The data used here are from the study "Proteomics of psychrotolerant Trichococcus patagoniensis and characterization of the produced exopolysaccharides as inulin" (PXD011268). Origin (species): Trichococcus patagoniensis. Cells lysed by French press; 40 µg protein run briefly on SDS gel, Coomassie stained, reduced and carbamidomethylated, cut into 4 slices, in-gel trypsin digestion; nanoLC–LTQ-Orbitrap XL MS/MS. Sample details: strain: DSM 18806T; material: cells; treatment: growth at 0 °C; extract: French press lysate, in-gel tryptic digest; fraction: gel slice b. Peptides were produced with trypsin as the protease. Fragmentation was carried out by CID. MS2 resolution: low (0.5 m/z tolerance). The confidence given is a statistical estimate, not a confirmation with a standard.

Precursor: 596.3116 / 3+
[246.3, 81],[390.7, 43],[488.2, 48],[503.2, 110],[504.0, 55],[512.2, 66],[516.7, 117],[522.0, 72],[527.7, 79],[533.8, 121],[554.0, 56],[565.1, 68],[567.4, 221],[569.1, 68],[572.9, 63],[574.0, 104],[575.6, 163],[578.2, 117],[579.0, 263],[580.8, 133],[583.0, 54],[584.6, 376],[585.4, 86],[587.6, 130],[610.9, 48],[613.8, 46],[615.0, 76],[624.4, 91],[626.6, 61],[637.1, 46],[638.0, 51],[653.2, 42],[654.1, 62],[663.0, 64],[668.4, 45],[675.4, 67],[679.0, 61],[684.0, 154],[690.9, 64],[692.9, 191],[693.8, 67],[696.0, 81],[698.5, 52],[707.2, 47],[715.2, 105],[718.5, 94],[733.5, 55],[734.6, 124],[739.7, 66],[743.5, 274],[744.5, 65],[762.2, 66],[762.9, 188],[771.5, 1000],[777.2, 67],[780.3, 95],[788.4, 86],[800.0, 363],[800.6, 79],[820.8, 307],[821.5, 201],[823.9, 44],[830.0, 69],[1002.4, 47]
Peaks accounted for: 246.3 is y2+; 780.3 is y6+; 516.7 is y8++; 580.8 is y9++; 624.4 is y10++; 692.9 is y11++; 743.5 is y12++; 800.0 is y13++; 533.8 is y13+++; 567.4 is y14+++; 771.5 is b13++; 820.8 is b14++; 684.0 is y11-H2O++
Suggested sequence: STLTHSKHDNKYEVK
Confidence: confident, 99%
Modified residues: none; Calculated monoisotopic mass: 1785.9010 Da; Mass error: +6.7 ppm; Bond coverage: 10 of 14; Protein match: phosphoenolpyruvate carboxykinase (ATP) (C8U37_107105, A0A2T5ILM9); Taxon: Trichococcus patagoniensis; Measured neutral mass: 1785.913 Da; Residues whose order the peaks leave open: H8-D9, N10-E13